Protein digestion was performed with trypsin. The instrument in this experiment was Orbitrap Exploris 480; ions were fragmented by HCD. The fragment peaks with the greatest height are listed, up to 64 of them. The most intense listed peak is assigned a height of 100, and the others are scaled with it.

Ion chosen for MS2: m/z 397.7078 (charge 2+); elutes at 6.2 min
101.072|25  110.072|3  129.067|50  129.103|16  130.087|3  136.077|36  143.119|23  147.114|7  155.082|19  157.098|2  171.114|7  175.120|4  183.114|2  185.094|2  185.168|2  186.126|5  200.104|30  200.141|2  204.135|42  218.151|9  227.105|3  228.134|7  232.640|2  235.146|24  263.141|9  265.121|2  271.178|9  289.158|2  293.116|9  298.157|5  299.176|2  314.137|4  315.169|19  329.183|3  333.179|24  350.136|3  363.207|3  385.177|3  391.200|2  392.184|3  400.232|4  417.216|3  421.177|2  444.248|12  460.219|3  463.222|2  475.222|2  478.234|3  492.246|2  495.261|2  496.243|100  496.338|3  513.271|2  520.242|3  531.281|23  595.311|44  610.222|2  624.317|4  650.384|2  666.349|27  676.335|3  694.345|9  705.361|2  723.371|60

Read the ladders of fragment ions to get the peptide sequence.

The precursor at m/z 397.7078 with charge 2+ has a neutral mass of 793.401 Da.

y series, reading in from the C-terminus, initial value water plus a proton (19.018):
y1 147.114: +128.096 = K
y2 204.135: +57.021 = G
y3 333.179: +129.044 = E
y4 496.243: +163.064 = Y
y5 595.311: +99.068 = V
y6 666.349: +71.038 = A
y7 723.371: +57.022 = G
Between the last y ion and the whole peptide (MH+): 71.04 = A

With a proton (1.007) as the starting point, the b ladder from the N-terminus reads:
b 129.067: +128.060 = tentatively Q, or A + G, order unknown
b 200.104: +71.037 = A
b 299.176: +99.072 = V

AGAVYEGK matches; calculated mass 793.397 Da.

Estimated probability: 99%
Interpreted peaks:
496.243  y4+
723.371  y7+
129.067  b2+
595.311  y5+
204.135  y2+
136.077  imm. Y
200.104  b3+
666.349  y6+
101.072  a2+
235.146  int VY-CO
333.179  y3+
143.119  int AV-CO
315.169  y3-H2O+
129.103  y1-H2O+
271.178  a4+
263.141  int VY
293.116  int YE
228.134  int GAV
147.114  y1+
171.114  int AV
298.157  y5++
186.126  y2-H2O+
130.087  y1-NH3+
350.136  int YEG
478.234  y4-H2O+
392.184  int VYE
265.121  int YE-CO
705.361  y7-H2O+
391.200  int GAVY
463.222  int AVYE
299.176  b4+